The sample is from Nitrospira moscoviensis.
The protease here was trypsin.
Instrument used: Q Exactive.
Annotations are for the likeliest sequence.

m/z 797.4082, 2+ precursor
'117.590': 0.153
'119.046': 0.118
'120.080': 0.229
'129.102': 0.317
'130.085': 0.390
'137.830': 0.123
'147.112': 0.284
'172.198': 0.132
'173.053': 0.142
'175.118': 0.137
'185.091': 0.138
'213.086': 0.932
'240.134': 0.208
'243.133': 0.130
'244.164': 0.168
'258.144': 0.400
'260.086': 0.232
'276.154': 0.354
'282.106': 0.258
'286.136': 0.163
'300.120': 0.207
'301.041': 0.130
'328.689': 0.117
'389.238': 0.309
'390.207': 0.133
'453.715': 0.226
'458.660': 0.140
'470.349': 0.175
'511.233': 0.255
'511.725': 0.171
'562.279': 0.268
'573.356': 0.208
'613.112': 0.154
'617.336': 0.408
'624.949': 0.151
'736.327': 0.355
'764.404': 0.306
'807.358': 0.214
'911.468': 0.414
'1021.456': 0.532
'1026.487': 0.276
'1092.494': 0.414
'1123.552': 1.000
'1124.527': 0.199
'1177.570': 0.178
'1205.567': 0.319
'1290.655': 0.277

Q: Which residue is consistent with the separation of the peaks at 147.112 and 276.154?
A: A difference of 129.042 is observed; it matches glutamate (E), residue mass 129.043.

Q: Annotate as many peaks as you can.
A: 147.112 = y1, 276.154 = y2, 389.238 = y3, 573.356 = y5, 736.327 = b6, 807.358 = b7, 453.715 = b8++, 1021.456 = b9, 511.233 = b9++, 1092.494 = b10, 1205.567 = b11, 129.102 = y1-H2O, 130.085 = y1-NH3, 258.144 = y2-H2O, 286.136 = internal AVD, 120.080 = imm F

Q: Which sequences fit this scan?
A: RDSTFEAVDALLEK
Probability: 99%
Likely co-fragmented peptide: DGSPDPDFFLNQSR, 2+, precursor 797.86. Ions: 173.053 = b2, 175.118 = y1, 260.086 = b3, 390.207 = y3, 617.336 = y5, 764.404 = y6, 911.468 = y7, 1123.552 = y9